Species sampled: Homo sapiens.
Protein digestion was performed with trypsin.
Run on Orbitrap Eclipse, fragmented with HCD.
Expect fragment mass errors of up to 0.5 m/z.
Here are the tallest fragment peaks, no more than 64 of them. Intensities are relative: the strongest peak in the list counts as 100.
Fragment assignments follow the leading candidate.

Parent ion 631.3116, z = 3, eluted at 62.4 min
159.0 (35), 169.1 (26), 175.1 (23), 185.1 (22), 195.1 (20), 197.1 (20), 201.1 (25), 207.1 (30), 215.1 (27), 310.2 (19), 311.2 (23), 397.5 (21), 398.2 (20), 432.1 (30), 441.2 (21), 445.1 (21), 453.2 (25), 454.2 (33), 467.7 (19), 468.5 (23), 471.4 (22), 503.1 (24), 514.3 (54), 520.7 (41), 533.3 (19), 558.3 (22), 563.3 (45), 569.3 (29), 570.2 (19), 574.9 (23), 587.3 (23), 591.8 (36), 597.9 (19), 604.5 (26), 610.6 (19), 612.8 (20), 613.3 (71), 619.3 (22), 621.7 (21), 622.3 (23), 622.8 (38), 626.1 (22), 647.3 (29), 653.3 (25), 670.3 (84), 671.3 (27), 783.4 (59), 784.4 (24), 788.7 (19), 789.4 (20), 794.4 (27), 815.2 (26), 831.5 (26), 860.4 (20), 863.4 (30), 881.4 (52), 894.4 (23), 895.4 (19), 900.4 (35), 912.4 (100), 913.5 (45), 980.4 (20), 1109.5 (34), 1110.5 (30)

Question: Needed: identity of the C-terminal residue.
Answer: K (lysine).

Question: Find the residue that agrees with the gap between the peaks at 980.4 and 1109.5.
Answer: Gap 129.1: glutamate (E), residue mass 129.0.

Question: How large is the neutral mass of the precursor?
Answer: 1890.913 Da, where the mass equals 3 times (m/z − 1.00728).

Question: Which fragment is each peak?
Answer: 454.2 y4, 569.3 y5 +D, 670.3 y6 +T, 783.4 y7 +L, 912.4 y8 +E, 647.3 b5, 794.4 b6 +M(+15.99), 881.4 b7 +S, 441.2 b7 2+, 980.4 b8 +V, 1109.5 b9 +E, 863.4 b7-H2O, 201.1 a2, 619.3 a5, 671.3 y6 isotope, 784.4 y7 isotope, 913.5 y8 isotope

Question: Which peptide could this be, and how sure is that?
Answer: DLRDFM(+15.99)SVELTDGHIK (99%)